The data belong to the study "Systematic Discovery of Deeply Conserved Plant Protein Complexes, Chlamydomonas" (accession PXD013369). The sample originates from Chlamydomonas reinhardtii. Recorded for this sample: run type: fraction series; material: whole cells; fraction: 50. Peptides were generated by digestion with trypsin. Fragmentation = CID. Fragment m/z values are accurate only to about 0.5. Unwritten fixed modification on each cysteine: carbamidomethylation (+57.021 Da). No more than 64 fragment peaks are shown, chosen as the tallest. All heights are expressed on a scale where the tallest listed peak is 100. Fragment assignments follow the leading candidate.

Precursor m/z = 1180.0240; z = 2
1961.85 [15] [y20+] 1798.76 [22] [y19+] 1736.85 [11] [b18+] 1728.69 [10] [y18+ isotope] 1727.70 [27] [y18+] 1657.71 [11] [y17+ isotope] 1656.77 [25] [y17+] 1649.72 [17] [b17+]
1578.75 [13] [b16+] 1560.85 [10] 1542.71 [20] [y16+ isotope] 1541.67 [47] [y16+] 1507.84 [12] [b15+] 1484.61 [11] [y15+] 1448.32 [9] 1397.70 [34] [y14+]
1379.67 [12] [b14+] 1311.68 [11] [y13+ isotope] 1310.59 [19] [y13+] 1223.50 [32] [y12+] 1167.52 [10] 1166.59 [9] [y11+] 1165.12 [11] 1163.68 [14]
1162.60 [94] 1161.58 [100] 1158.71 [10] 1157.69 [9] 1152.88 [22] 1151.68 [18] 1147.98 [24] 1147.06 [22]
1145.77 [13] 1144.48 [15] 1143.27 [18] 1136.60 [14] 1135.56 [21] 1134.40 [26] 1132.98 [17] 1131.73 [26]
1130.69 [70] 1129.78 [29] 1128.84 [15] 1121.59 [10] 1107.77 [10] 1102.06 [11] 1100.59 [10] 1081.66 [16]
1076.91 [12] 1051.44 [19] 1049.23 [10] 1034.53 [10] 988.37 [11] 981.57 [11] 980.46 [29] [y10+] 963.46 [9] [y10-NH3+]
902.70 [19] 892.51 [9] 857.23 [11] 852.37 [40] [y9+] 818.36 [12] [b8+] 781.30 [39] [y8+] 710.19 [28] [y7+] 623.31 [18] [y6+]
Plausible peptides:
1) QVAVYAADGSSSGWQAASGSCSGR | 0.95
Mods: only the fixed ones
Elemental formula: C96H147N31O37S
Theoretical neutral mass: 2358.0295 Da
Error: +1.7 ppm
Explained intensity: 40%
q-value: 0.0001
Protein's organism: Chlamydomonas reinhardtii
Measured neutral mass: 2358.033 Da
Order taken from the database: Q1-V4, G19-R24